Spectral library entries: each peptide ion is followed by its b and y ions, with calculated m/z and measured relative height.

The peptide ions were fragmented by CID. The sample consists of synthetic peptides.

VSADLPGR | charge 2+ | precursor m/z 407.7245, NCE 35
(175.119,1) y1|(187.108,36) b2|(221.642,1) y4++|(232.140,1) y2|(258.145,2) b3|(279.156,1) y5++
(314.674,5) y6++|(329.193,46) y3|(358.190,7) y7++|(373.172,13) b4|(442.277,21) y4|(486.256,19) b5
(557.304,36) y5|(583.309,1) b6|(628.341,100) y6|(640.330,1) b7|(715.373,26) y7

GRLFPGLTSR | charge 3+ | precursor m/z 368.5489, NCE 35
(164.111,1) b3++|(175.119,1) y1|(182.103,3) y3++|(214.130,1) b2|(237.645,1) b4++|(238.645,4) y4++
(262.151,6) y2|(267.156,1) y5++|(286.171,14) b5++|(314.682,14) b6++|(315.682,10) y6++|(327.214,1) b3
(363.199,100) y3|(371.224,1) b7++|(389.216,1) y7++|(421.748,10) b8++|(445.758,1) y8++|(465.264,1) b9++
(474.282,13) b4|(476.283,5) y4|(523.809,1) y9++|(533.304,6) y5|(571.335,1) b5|(628.357,7) b6
(630.357,1) y6|(741.441,2) b7

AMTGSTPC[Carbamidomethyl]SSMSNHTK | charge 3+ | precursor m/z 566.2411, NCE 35
(193.113,1) y3++|(203.085,5) b2|(248.160,1) y2|(250.135,1) y4++|(293.651,1) y5++|(304.133,3) b3
(359.171,1) y6++|(361.154,1) b4|(385.219,2) y3|(402.687,2) y7++|(446.203,2) y8++|(448.186,1) b5
(499.262,6) y4|(526.218,24) y9++|(549.234,4) b6|(574.745,3) y10++|(586.294,4) y5|(625.269,5) y11++
(646.286,1) b7|(668.785,9) y12++|(697.295,20) y13++|(717.335,3) y6|(725.281,4) b14++|(747.819,100) y14++
(775.805,6) b15++|(804.367,4) y7|(806.317,1) b8|(813.339,1) y15++|(891.399,2) y8|(893.349,1) b9
(1051.430,1) y9|(1148.482,1) y10

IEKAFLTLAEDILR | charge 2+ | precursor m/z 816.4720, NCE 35
(243.134,3) b2|(288.203,2) y2|(371.229,5) b3|(401.287,12) y3|(402.237,1) b7++|(415.243,1) y7++
(442.266,18) b4|(494.297,1) b9++|(516.314,15) y4|(522.308,1) y9++|(558.819,1) b10++|(589.334,17) b5
(616.332,1) b11++|(631.361,2) y11++|(645.357,21) y5|(672.874,12) b12++|(695.409,100) y12++|(702.419,36) b6
(716.394,54) y6|(729.416,1) b13++|(759.930,7) y13++|(803.466,9) b7|(829.478,38) y7|(916.550,25) b8
(930.525,84) y8|(987.587,14) b9|(1043.609,55) y9|(1116.630,10) b10|(1190.678,68) y10|(1231.657,9) b11
(1261.715,41) y11|(1344.741,3) b12|(1389.810,4) y12|(1457.825,5) b13

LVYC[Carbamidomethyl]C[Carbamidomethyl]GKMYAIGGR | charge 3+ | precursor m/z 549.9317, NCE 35
(175.119,1) y1|(201.627,1) y4++|(213.160,5) b2|(232.140,1) y2|(237.145,1) y5++|(289.162,9) y3
(318.677,1) y6++|(376.223,2) b3|(384.197,1) y7++|(402.246,10) y4|(441.204,2) b7++|(448.245,1) y8++
(473.283,11) y5|(476.755,2) y9++|(506.724,3) b8++|(536.254,1) b4|(556.771,1) y10++|(588.256,6) b9++
(623.774,12) b10++|(636.346,8) y6|(636.786,8) y11++|(680.317,8) b11++|(696.284,1) b5|(708.827,1) b12++
(718.318,100) y12++|(737.338,1) b13++|(753.306,1) b6|(767.387,5) y7|(767.852,5) y13++|(881.401,1) b7
(895.482,1) y8|(952.503,1) y9|(1012.441,2) b8|(1175.505,1) b9|(1246.542,1) b10

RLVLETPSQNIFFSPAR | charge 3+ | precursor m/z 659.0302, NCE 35
(185.134,1) b3++|(215.624,1) y4++|(246.156,1) y2|(270.192,1) b2|(289.158,1) y5++|(343.209,6) y3
(356.721,1) b6++|(362.692,2) y6++|(369.261,1) b3|(405.248,1) b7++|(419.235,1) y7++|(430.241,15) y4
(448.764,1) b8++|(476.256,1) y8++|(482.345,1) b4|(512.793,2) b9++|(540.285,2) y9++|(569.814,11) b10++
(577.309,21) y5|(583.801,1) y10++|(611.388,6) b5|(626.356,100) b11++|(632.328,6) y11++|(682.852,7) y12++
(699.891,20) b12++|(712.435,8) b6|(724.378,60) y6|(747.373,1) y13++|(773.425,24) b13++|(803.915,1) y14++
(816.941,12) b14++|(837.462,3) y7|(853.449,1) y15++|(896.520,1) b8|(900.986,2) b16++|(909.991,1) y16++
(951.505,3) y8|(1024.579,1) b9|(1079.563,1) y9|(1138.621,2) b10|(1166.595,1) y10|(1251.706,2) b11
(1263.648,1) y11|(1364.696,1) y12|(1398.774,1) b12|(1545.842,1) b13

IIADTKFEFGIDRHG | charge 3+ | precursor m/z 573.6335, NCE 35
(185.103,1) y3++|(213.098,1) y2|(227.175,4) b2|(298.213,1) b3|(299.159,1) y5++|(321.695,1) b6++
(327.670,1) y6++|(369.199,1) y3|(395.229,1) b7++|(401.204,2) y7++|(413.239,1) b4|(459.750,1) b8++
(484.226,4) y4|(514.287,2) b5|(533.284,1) b9++|(539.259,3) y9++|(561.795,1) b10++|(597.310,1) y5
(603.307,1) y10++|(618.337,1) b11++|(642.382,1) b6|(653.831,4) y11++|(654.332,7) y6|(711.344,8) y12++
(746.863,100) y13++|(789.451,1) b7|(801.400,1) y7|(803.405,10) y14++|(822.431,1) b14++|(918.493,1) b8
(930.443,1) y8|(1065.562,1) b9|(1077.511,1) y9|(1122.583,1) b10|(1350.694,1) b12

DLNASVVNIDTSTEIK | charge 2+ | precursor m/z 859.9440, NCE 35
(260.197,2) y2|(343.161,4) b3|(389.239,5) y3|(414.198,9) b4|(490.287,11) y4|(501.230,5) b5
(510.764,1) y9++|(560.298,1) y10++|(577.319,6) y5|(600.299,15) b6|(653.348,1) y12++|(678.367,15) y6
(688.867,2) y13++|(699.367,17) b7|(745.888,8) y14++|(793.394,41) y7|(802.430,3) y15++|(813.410,6) b8
(906.478,16) y8|(926.494,20) b9|(1020.521,64) y9|(1041.521,8) b10|(1119.589,100) y10|(1142.569,4) b11
(1218.658,17) y11|(1229.601,6) b12|(1305.690,21) y12|(1330.649,6) b13|(1376.727,6) y13|(1459.691,3) b14
(1490.770,1) y14|(1572.775,6) b15|(1603.854,1) y15

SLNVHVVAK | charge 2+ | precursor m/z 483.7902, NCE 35
(147.113,14) y1|(201.123,18) b2|(218.150,17) y2|(276.150,2) b5++|(277.176,3) y5++|(315.166,19) b3
(317.218,24) y3|(326.711,5) y6++|(375.219,13) b7++|(383.732,100) y7++|(410.737,5) b8++|(414.235,12) b4
(416.287,20) y4|(440.274,29) y8++|(551.294,13) b5|(553.346,69) y5|(650.362,24) b6|(652.414,39) y6
(749.430,35) b7|(766.457,89) y7|(820.468,40) b8|(879.541,1) y8